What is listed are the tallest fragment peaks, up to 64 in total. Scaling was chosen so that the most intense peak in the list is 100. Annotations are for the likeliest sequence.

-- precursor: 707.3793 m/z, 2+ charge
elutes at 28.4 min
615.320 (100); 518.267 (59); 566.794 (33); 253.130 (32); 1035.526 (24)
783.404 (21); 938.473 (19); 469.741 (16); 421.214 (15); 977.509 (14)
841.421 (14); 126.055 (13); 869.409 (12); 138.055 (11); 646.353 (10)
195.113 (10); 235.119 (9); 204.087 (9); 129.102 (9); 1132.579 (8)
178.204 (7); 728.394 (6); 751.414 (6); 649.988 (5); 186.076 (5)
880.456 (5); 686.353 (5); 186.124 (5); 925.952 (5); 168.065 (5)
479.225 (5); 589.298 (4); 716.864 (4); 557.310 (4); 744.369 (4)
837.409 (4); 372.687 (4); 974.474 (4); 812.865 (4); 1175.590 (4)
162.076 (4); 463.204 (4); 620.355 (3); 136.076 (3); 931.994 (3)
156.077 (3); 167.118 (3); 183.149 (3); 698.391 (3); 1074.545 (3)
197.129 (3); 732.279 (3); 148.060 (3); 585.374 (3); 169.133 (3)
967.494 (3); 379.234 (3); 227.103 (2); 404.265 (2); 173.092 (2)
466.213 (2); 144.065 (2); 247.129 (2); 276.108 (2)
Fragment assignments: y1 +H at 156.077, y2 +P at 253.130, y4 +PE at 479.225, y7 +PPA at 744.369, y7²⁺ at 372.687, y8 +P at 841.421, y8²⁺ at 421.214, y9 +P at 938.473, y9²⁺ at 469.741, y10 +P at 1035.526, y10²⁺ at 518.267, y11 +P at 1132.579, y11²⁺ at 566.794, y12²⁺ +P at 615.320, b4 at 379.234, y2-H2O at 235.119, b2-H2O at 167.118, PP internal at 195.113, PE internal at 227.103, PPPPPA internal at 557.310, PPPAPE internal at 589.298
Best match: LAPPPPPPPAPEPH 99%
PTMs: none; Chemical formula: C68H100N16O17; Precursor error: -0.8 ppm; Intensity explained: 62%; Bond coverage: 9 of 13; Protein match: DUF1421 domain-containing protein (LOC112288493, A0A2K1JW21); Organism: Physcomitrium patens; Precursor neutral mass: 1412.744 Da; Order not fixed by the main ion series: L1-A2, P8-A10, P11-E12

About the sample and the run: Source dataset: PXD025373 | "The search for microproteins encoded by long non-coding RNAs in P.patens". The sample was obtained from Physcomitrium patens. Conditions of this sample: material: gametophore; extract: endogenous peptides. Which protease was used? None; the peptides were measured undigested. How were the spectra acquired? On Q Exactive HF, using HCD.